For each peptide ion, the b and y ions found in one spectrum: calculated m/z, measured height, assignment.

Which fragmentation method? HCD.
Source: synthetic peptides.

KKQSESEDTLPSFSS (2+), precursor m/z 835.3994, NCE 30
-----
524.235,1.000 (y5)
1146.564,0.860 (b10)
573.786,0.130 (b10++)
1033.480,0.120 (b9)
739.362,0.110 (b13++)
193.082,0.100 (y2)
340.150,0.100 (y3)
782.878,0.100 (b14++)
665.828,0.090 (b12++)
817.405,0.080 (b7)
932.432,0.080 (b8)
622.312,0.070 (b11++)
601.330,0.060 (b5)
517.243,0.050 (b9++)
637.319,0.050 (y6)
257.197,0.030 (b2)
385.256,0.030 (b3)
427.182,0.030 (y4)
688.362,0.020 (b6)
1330.649,0.020 (b12)
-----

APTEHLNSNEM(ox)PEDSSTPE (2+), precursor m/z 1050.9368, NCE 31
-----
245.113,1.000 (y2)
1240.526,0.310 (b11)
346.161,0.110 (y3)
1093.491,0.110 (b10)
861.347,0.090 (y8)
649.330,0.080 (b6)
763.373,0.070 (b7)
620.767,0.050 (b11++)
791.328,0.050 (b14++)
964.448,0.050 (b9)
536.246,0.040 (b5)
834.844,0.040 (b15++)
850.405,0.040 (b8)
547.249,0.030 (b10++)
148.060,0.020 (y1)
169.097,0.020 (b2)
733.814,0.020 (b13++)
1466.622,0.020 (b13)
1581.649,0.020 (b14)
1856.760,0.020 (b17)
399.187,0.010 (b4)
878.360,0.010 (b16++)
-----

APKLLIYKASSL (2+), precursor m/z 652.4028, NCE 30
-----
410.276,1.000 (b4)
894.529,0.730 (y8)
668.361,0.670 (y6)
781.445,0.630 (y7)
523.360,0.550 (b5)
297.192,0.540 (b3)
616.884,0.510 (y11++)
568.358,0.470 (y10++)
1007.614,0.410 (y9)
169.097,0.400 (b2)
505.298,0.400 (y5)
636.444,0.390 (b6)
219.134,0.250 (y2)
1135.708,0.200 (y10)
799.508,0.180 (b7)
586.856,0.150 (b11++)
543.340,0.120 (b10++)
499.823,0.100 (b9++)
998.640,0.070 (b9)
132.102,0.060 (y1)
306.166,0.060 (y3)
464.305,0.060 (b8++)
927.603,0.060 (b8)
377.203,0.040 (y4)
1085.672,0.030 (b10)
-----

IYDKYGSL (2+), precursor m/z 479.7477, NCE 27
-----
682.341,1.000 (y6)
845.404,0.910 (y7)
683.340,0.280 (b5)
277.155,0.120 (b2)
567.314,0.110 (y5)
827.393,0.090 (b7)
439.219,0.070 (y4)
132.102,0.050 (y1)
219.134,0.040 (y2)
423.206,0.020 (y7++)
740.361,0.020 (b6)
392.182,0.010 (b3)
-----

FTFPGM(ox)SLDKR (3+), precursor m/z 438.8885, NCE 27
-----
460.237,1.000 (y8++)
533.771,0.380 (y9++)
303.214,0.320 (y2)
249.123,0.160 (b2)
175.119,0.080 (y1)
411.711,0.070 (y7++)
584.295,0.060 (y10++)
822.414,0.050 (y7)
919.467,0.050 (y8)
618.357,0.040 (y5)
383.200,0.020 (y6++)
418.241,0.020 (y3)
531.325,0.020 (y4)
-----

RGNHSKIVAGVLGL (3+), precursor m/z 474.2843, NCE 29
-----
560.323,1.000 (b11++)
189.123,0.800 (y2)
510.789,0.670 (b10++)
132.102,0.420 (y1)
616.865,0.170 (b12++)
302.207,0.130 (y3)
446.759,0.110 (b8++)
465.232,0.110 (b4)
645.375,0.110 (b13++)
482.278,0.090 (b9++)
397.225,0.070 (b7++)
793.443,0.050 (b7)
340.683,0.030 (b6++)
680.359,0.030 (b6)
892.511,0.030 (b8)
328.173,0.020 (b3)
1020.570,0.020 (b10)
963.548,0.010 (b9)
-----

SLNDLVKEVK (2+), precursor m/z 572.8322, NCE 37
-----
201.123,1.000 (b2)
944.541,0.870 (y8)
503.319,0.830 (y4)
246.181,0.690 (y2)
147.113,0.660 (y1)
602.387,0.610 (y5)
830.498,0.470 (y7)
715.471,0.450 (y6)
430.193,0.370 (b4)
375.224,0.320 (y3)
315.166,0.240 (b3)
472.774,0.240 (y8++)
899.483,0.210 (b8)
543.277,0.120 (b5)
529.316,0.110 (y9++)
415.753,0.080 (y7++)
770.441,0.060 (b7)
642.346,0.050 (b6)
998.552,0.040 (b9)
1057.625,0.010 (y9)
-----

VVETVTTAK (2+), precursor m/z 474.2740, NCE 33
-----
749.404,1.000 (y7)
420.245,0.360 (y4)
199.144,0.340 (b2)
620.361,0.340 (y6)
848.472,0.240 (y8)
319.198,0.230 (y3)
147.113,0.190 (y1)
218.150,0.140 (y2)
519.314,0.140 (y5)
328.187,0.020 (b3)
429.234,0.010 (b4)
-----

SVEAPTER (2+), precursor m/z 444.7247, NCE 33
-----
702.342,1.000 (y6)
502.262,0.510 (y4)
573.299,0.460 (y5)
187.108,0.420 (b2)
251.635,0.240 (y4++)
175.119,0.220 (y1)
316.150,0.120 (b3)
405.209,0.060 (y3)
304.162,0.020 (y2)
387.187,0.010 (b4)
-----

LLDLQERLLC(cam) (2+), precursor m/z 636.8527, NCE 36
-----
1046.530,1.000 (y8)
931.503,0.430 (y7)
818.419,0.340 (y6)
179.048,0.310 (y1)
342.202,0.310 (b3)
690.360,0.240 (y5)
868.489,0.230 (b7)
227.175,0.220 (b2)
1159.614,0.190 (y9)
561.318,0.150 (y4)
981.573,0.120 (b8)
292.133,0.080 (y2)
1094.657,0.030 (b9)
405.217,0.020 (y3)
-----